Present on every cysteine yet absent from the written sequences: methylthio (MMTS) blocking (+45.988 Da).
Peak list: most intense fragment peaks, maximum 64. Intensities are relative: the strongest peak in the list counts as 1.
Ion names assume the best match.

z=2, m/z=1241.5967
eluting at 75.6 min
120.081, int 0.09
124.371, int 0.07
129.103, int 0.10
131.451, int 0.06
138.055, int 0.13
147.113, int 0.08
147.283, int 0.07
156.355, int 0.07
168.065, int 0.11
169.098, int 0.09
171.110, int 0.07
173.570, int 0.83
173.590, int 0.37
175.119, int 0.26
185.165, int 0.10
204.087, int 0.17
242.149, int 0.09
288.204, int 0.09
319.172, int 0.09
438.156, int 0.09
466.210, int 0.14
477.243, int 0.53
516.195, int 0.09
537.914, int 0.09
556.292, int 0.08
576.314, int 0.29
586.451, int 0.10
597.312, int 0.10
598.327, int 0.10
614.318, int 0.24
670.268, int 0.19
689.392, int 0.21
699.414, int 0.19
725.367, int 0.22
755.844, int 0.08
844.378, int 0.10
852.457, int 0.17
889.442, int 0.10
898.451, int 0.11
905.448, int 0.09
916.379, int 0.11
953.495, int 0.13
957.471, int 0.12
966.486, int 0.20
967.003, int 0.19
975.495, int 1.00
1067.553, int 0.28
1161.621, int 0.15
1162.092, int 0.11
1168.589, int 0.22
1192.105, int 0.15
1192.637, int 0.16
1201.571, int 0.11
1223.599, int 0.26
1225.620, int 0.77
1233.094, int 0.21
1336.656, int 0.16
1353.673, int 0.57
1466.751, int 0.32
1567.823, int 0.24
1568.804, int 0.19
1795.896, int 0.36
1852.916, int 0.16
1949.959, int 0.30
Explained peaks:
175.119 → y_1 +R
319.172 → y_3 +GS
477.243 → y_5 +GT
576.314 → y_6 +V
689.392 → y_7 +L
852.457 → y_8 +Y
953.495 → y_9 +T
1067.553 → y_10 +N
1168.589 → y_11 +T
1225.620 → y_12 +G
1353.673 → y_13 +Q
1466.751 → y_14 +L
1567.823 → y_15 +T
1795.896 → y_17 +PM
898.451 → y_17^2+
1852.916 → y_18 +G
1949.959 → y_19 +P
975.495 → y_19^2+
1336.656 → y_13-NH3
725.367 → y_14-NH3^2+
889.442 → y_17-H2O^2+
966.486 → y_19-H2O^2+
516.195 → b_5-NH3
670.268 → b_7-NH3
185.165 → a_2
1233.094 → p-NH3^2+
242.149 → internal-LQ
Likeliest peptide: VLGCNPGPMTLQGTNTYLVGTGSR
Probability correct: 0.99
Precursor error: -1.0 ppm
Matched intensity: 58%
Backbone bonds with an ion: 16 of 23
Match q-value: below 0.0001
Source protein: Endoribonuclease LACTB2 (Lactb2, Q99KR3)
Residues: 18-41
Neutral mass: 2481.179 Da
Order not shown by the fragments: V1-N5, P8-M9, G20-T21, G22-S23

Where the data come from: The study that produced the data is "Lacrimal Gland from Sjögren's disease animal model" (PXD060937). Origin (species): Mus musculus. The sample: material: lacrimal gland; strain: BALB/c; health: healthy control; time: 38 weeks of age; extract: urea lysate, S-Trap tryptic digest. Digestion protease: trypsin. Acquisition: HCD on Orbitrap Fusion ETD.